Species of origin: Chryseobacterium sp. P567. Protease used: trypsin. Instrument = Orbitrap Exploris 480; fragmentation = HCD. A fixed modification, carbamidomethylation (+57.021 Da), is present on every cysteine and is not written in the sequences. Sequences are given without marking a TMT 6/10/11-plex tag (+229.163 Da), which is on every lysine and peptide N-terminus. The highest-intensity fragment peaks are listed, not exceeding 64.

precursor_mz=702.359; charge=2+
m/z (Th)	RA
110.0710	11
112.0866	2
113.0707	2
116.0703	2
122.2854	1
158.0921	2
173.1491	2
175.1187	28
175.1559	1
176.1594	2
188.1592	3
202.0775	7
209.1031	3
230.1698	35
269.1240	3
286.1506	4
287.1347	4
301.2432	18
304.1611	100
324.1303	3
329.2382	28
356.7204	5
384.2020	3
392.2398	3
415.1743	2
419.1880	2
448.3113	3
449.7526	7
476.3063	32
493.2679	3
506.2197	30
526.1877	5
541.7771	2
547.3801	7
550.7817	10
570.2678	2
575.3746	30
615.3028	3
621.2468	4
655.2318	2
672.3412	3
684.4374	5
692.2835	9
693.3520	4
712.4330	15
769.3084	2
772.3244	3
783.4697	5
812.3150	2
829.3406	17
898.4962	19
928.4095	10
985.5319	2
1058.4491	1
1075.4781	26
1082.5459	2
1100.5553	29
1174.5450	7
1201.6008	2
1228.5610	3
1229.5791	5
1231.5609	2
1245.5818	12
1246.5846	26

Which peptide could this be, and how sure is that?
VFVHADSDER - 99%

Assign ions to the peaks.
imm H 110.07
imm R-NH3 112.09
y1-NH3 158.09
y1 175.12
internal-HA 209.10
intact tag 230.17
y2-H2O 286.15
y2-NH3 287.13
a1 301.24
y2 304.16
internal-HAD 324.13
b1 329.24
internal-FVH 384.20
b5^2 392.24
y7^2 415.17
y3 419.19
a2 448.31
b6^2 449.75
b2 476.31
b7^2 493.27
y4 506.22
b8-H2O^2 541.78
a3 547.38
b8^2 550.78
b3 575.37
b9^2 615.30
y5 621.25
a4 684.44
y6 692.28
prec-H2O^2 693.35
b4 712.43
b5 783.47
y7-NH3 812.32
y7 829.34
b6 898.50
y8 928.41
b7 985.53
y9-NH3 1058.45
y9 1075.48
b8-H2O 1082.55
b8 1100.56

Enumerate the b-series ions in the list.
b1, b2, b3, b4, b5, b6, b7, b8 and b9.